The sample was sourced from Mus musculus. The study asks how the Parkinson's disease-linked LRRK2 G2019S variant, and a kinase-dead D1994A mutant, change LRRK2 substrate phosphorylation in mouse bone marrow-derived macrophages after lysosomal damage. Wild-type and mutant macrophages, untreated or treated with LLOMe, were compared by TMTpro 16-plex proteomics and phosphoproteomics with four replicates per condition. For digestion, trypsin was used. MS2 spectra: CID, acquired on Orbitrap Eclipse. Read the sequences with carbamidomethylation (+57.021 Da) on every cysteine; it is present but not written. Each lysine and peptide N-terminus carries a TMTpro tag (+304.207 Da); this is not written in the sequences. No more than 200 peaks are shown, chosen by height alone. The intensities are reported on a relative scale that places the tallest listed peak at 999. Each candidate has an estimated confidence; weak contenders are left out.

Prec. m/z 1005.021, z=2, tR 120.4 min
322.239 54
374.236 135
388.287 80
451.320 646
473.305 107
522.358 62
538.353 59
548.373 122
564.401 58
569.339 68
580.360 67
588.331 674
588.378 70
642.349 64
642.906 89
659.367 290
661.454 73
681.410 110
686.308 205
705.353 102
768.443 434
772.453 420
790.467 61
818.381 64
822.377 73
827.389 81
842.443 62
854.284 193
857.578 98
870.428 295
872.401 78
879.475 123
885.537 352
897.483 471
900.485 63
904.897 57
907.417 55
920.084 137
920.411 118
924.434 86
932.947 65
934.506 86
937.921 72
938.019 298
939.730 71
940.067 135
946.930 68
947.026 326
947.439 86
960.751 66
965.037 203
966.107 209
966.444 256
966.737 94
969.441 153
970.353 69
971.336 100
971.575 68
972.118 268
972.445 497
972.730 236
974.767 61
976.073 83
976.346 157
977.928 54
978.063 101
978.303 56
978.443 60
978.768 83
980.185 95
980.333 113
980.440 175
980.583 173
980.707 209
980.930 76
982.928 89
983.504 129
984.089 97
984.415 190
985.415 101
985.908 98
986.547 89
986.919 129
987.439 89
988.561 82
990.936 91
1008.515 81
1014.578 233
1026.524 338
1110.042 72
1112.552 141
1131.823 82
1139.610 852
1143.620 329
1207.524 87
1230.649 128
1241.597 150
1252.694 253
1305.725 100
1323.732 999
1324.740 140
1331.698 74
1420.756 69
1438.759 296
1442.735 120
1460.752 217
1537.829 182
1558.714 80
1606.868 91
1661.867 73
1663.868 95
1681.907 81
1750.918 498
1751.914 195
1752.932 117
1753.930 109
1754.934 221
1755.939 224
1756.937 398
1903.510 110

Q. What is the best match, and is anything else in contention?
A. S(+79.97)VDAILEESTEK (99%)

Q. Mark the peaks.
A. y(1) at 451.320, y(2) at 580.360, y(3) at 681.410, y(4) at 768.443, y(5) at 897.483, y(6) at 1026.524, y(7) at 1139.610, y(8) at 1252.694, y(9) at 1323.732, y(10) at 1438.759, y(11) at 1537.829, b(3) at 686.308, b(5) at 870.428, b(6) at 983.504, b(7) at 1112.552, b(8) at 1241.597, b(11) at 1558.714, y(5)-H2O at 879.475, y(6)-H2O at 1008.515, y(9)-H2O at 1305.725, y(10)-H2O at 1420.756, b(2)-H3PO4 at 473.305, b(3)-H3PO4 at 588.331, b(4)-H3PO4 at 659.367, b(5)-H3PO4 at 772.453, b(6)-H3PO4 at 885.537, b(7)-H3PO4 at 1014.578, b(8)-H3PO4 at 1143.620, b(9)-H3PO4 at 1230.649, b(10)-H3PO4 at 1331.698, b(11)-H3PO4 at 1460.752, y(9) iso1 at 1324.740

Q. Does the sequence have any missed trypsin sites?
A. No missed cleavages.

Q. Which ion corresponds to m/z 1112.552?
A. The peak at m/z 1112.552 is assigned to b(7), which represents the first 7 residues (SVDAILE), charge 1+.